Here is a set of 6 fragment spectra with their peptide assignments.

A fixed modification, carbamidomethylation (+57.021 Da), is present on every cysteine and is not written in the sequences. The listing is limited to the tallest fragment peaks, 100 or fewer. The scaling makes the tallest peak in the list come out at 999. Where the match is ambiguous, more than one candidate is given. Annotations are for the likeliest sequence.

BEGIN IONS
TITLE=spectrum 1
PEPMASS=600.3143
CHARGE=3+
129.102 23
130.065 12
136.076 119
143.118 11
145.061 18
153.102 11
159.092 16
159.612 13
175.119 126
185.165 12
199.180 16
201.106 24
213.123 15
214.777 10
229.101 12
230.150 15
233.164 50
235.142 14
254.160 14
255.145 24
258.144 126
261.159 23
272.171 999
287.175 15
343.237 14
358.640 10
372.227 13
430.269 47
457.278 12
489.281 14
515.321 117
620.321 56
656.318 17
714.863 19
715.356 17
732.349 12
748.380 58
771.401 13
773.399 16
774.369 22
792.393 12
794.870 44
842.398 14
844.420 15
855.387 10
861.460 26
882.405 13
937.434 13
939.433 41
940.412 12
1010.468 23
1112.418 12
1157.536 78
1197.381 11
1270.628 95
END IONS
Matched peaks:
272.171,y(2)
175.119,y(1)
258.144,b(3)
233.164,int IF-CO
255.145,y(2)-NH3
261.159,int IF
714.863,y(12)++
145.061,b(2)
159.092,imm(W)
773.399,y(6)
230.150,a(3)
254.160,y(2)-H2O
771.401,y(13)++
Putative peptide: SGIIFAGHDKWSLDPR (probable, 90%)

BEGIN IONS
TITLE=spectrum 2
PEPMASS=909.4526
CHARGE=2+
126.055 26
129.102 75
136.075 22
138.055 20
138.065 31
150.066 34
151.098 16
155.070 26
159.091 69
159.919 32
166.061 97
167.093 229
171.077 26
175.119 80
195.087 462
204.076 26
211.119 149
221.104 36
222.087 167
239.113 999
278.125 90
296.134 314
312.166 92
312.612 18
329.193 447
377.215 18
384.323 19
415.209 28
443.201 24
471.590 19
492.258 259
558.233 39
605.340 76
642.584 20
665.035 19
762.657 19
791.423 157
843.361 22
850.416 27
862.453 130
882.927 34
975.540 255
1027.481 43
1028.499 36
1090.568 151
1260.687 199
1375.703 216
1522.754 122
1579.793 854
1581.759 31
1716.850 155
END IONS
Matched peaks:
239.113,b(2)
1579.793,y(14)
195.087,int HG
329.193,y(3)
296.134,b(3)
492.258,y(4)
975.540,y(8)
167.093,int HG-CO
1375.703,y(12)
1260.687,y(11)
791.423,y(6)
1716.850,y(15)
1090.568,y(9)
211.119,a(2)
862.453,y(7)
1522.754,y(13)
312.166,y(3)-NH3
278.125,b(3)-H2O
175.119,y(1)
605.340,y(5)
159.091,imm(W)
1027.481,b(10)
558.233,b(5)
221.104,b(2)-H2O
415.209,a(4)
850.416,y(15)-NH3++
443.201,b(4)
136.075,imm(Y)
843.361,b(8)
Putative peptide: THGFDGLDLAWLYPGR (confident, 99%)

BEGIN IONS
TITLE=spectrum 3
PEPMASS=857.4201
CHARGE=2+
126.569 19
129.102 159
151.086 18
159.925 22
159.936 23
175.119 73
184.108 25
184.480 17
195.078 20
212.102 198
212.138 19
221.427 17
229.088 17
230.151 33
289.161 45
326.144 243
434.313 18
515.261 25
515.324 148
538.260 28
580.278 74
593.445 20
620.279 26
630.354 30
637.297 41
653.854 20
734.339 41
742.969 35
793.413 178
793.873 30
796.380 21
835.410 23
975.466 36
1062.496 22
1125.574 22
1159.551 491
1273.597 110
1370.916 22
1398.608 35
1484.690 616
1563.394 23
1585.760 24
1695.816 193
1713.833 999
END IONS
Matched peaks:
1713.833,prec
1484.690,y(13)
1159.551,y(10)
326.144,int PNN
212.102,int PN
515.324,y(4)
1273.597,y(11)
580.278,y(10)++
175.119,y(1)
289.161,y(2)
734.339,y(13)-NH3++
637.297,y(11)++
975.466,y(8)
230.151,b(2)
630.354,y(5)
538.260,b(5)-NH3
184.108,int PN-CO
1585.760,y(14)
1062.496,y(9)
212.138,b(2)-H2O
Putative peptide: KTPNNPSCNADLINR (confident, 99%)

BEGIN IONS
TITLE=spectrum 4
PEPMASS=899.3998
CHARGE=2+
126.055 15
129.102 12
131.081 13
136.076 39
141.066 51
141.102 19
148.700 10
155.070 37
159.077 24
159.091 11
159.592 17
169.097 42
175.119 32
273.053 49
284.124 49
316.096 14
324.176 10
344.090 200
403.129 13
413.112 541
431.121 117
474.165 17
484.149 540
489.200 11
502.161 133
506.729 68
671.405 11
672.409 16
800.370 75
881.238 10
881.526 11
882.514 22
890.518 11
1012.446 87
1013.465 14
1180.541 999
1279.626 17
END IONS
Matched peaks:
1180.541,y(9)
1012.446,y(7)
800.370,y(5)
506.729,y(7)++
284.124,int APD
136.076,imm(Y)
175.119,y(1)
489.200,int PDFE
159.091,imm(W)
Putative peptide: CEASAVPAPDFEWYR (probable, 90%)

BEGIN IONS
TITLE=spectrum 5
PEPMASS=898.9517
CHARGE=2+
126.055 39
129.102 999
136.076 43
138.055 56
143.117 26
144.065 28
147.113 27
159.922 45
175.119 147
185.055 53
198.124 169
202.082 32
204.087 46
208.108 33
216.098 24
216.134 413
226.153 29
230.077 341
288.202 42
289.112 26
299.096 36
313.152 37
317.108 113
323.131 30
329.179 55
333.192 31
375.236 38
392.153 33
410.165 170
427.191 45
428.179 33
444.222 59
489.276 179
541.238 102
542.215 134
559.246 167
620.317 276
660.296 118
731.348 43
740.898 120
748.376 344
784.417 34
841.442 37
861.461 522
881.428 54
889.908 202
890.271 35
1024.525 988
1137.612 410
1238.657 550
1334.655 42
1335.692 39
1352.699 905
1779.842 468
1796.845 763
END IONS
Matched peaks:
1024.525,y(8)
1352.699,y(11)
1238.657,y(10)
861.461,y(7)
216.134,int SK
1137.612,y(9)
748.376,y(6)
230.077,b(2)
620.317,y(5)
489.276,y(4)
198.124,int SK-H2O
559.246,b(5)
175.119,y(1)
542.215,b(5)-NH3
740.898,y(12)++
660.296,b(6)
317.108,b(3)
541.238,b(5)-H2O
444.222,int NSKN
427.191,b(4)-H2O
731.348,y(6)-NH3
136.076,imm(Y)
288.202,y(2)
375.236,y(3)
841.442,y(14)++
299.096,b(3)-H2O
784.417,y(13)++
428.179,b(4)-NH3
202.082,a(2)
289.112,a(3)
216.098,int NT
Putative peptide: DNSKNTLYLQMNSLR (confident, 99%)

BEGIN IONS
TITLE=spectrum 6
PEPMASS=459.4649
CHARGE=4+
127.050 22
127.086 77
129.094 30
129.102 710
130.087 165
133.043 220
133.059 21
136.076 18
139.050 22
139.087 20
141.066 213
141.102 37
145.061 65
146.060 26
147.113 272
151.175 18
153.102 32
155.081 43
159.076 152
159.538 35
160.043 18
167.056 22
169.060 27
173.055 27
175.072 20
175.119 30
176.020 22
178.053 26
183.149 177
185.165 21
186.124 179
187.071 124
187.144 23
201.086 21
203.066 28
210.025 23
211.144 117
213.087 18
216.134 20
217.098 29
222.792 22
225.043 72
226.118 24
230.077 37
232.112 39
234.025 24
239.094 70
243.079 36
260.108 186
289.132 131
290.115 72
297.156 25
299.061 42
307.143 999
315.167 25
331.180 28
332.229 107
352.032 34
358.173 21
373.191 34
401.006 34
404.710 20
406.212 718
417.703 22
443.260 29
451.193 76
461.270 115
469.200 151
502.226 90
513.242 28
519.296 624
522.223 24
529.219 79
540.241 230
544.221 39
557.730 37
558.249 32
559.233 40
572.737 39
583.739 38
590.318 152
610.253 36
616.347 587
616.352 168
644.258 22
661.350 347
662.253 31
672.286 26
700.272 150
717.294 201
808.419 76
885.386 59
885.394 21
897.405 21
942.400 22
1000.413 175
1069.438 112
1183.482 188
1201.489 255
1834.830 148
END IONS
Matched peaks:
307.143,y(2)
406.212,y(3)
129.102,y(1)-H2O
519.296,y(4)
616.347,y(5)
147.113,y(1)
1201.489,b(13)-H2O
540.241,b(6)-H2O
133.043,imm(C(cam))
260.108,int VC
186.124,int GK
183.149,int PL-CO
1000.413,b(10)-H2O
130.087,y(1)-NH3
159.076,a(2)
469.200,b(5)-H2O
700.272,b(7)-H2O
1834.830,prec
289.132,y(2)-H2O
187.071,b(2)
211.144,int PL
127.086,int GP-CO
290.115,y(2)-NH3
145.061,int SG
885.386,b(9)-H2O
155.081,int GP
232.112,int VC-CO
544.221,b(11)-H2O++
572.737,b(12)-H2O++
610.253,b(13)++
373.191,y(11)+++
558.249,b(6)
203.066,int DS
169.060,b(2)-H2O
173.055,int GD
315.167,int KDA
127.050,int SG-H2O
358.173,int GGKD
175.072,int DS-CO
Putative peptide: EGGKDACKGDSGGPLVCK (probable, 90%)

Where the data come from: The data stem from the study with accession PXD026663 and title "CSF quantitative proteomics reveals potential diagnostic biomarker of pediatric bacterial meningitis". The biological source of the sample is Homo sapiens. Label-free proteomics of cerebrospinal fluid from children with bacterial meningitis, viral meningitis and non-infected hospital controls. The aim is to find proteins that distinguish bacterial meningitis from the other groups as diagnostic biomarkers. Cleavage enzyme: trypsin. Analysis was carried out on Q Exactive. These are deconvoluted peaks, so an ion of higher charge, the precursor included, can appear at its 1+ m/z.